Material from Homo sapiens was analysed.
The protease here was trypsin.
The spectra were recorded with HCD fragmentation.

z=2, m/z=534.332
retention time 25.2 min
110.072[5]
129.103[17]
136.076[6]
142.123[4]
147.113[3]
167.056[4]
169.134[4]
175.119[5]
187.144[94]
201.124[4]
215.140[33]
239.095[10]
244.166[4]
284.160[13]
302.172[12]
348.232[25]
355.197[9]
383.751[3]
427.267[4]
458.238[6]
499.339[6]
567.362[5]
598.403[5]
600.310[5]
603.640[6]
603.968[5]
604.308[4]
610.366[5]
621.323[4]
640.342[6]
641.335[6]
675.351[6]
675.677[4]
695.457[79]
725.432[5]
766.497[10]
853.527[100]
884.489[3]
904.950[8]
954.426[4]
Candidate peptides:
* TISAPVVRPK, probability 99%
PTMs: none
Theoretical neutral mass: 1066.6499 Da
Share of listed intensity explained: 78%
Bonds covered: 7 of 9
Source protein: Protein Mdm4 (MDM4, O15151)
Protein positions: 365-374
Protein's organism: Homo sapiens
Observed mass: 1066.649 Da
Labelled peaks:
ion	m/z
y1	147.113
y2	244.166
y4	499.339
y5	598.403
y6	695.457
y6++	348.232
y7	766.497
y7++	383.751
y8	853.527
y8++	427.267
b2	215.140
b3	302.172
y1-H2O	129.103
b3-H2O	284.160
b4-H2O	355.197
a2	187.144
int IS	201.124